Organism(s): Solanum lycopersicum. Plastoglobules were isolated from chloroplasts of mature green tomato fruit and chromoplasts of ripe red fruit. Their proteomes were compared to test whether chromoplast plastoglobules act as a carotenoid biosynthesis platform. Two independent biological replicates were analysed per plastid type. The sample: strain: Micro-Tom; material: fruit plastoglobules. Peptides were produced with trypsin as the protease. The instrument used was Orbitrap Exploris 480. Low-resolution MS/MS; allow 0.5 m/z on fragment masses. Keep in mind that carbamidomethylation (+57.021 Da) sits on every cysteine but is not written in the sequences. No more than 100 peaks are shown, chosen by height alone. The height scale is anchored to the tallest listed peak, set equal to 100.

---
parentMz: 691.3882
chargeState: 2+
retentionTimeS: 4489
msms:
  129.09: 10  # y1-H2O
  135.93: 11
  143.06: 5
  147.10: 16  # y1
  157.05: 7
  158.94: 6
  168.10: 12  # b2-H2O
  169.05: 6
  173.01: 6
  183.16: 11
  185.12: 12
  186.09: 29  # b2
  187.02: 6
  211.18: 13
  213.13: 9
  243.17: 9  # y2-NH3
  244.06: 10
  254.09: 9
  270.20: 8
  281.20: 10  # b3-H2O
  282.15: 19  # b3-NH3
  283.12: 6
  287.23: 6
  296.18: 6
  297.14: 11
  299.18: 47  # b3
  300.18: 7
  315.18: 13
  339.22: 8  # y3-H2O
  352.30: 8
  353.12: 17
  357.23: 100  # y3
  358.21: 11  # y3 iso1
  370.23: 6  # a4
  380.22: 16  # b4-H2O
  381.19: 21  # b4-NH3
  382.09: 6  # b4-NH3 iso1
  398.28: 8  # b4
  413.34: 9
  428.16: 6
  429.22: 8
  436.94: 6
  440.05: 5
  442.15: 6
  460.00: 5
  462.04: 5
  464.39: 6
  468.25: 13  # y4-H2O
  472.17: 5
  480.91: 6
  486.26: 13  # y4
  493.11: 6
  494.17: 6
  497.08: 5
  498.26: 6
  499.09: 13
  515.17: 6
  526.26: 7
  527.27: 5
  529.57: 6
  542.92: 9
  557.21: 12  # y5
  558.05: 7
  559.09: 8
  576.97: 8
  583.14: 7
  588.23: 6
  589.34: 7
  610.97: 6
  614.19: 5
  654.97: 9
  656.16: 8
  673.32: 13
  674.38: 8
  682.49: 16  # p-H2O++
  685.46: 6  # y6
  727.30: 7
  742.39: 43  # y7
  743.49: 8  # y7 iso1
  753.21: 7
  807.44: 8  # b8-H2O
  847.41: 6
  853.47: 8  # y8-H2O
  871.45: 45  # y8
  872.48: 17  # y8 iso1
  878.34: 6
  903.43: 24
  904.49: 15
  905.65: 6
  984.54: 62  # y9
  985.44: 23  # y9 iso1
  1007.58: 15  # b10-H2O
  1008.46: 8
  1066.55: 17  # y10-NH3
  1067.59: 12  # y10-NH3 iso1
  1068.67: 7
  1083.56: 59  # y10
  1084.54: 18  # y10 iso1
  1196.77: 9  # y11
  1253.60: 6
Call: QGIVLEGQAEPIK
Confidence in the match: 99%
Close rivals: none found
PTMs: none; Chemical formula: C61H104N16O20; Precursor error: +0.4 ppm; Matched intensity: 59%; Protein match: Flavin-containing monooxygenase (A0A3Q7EUT2); Location: 342-354; Taxon: Solanum lycopersicum; Neutral mass: 1380.762 Da; Residues whose order the peaks leave open: Q1-G2, P11-I12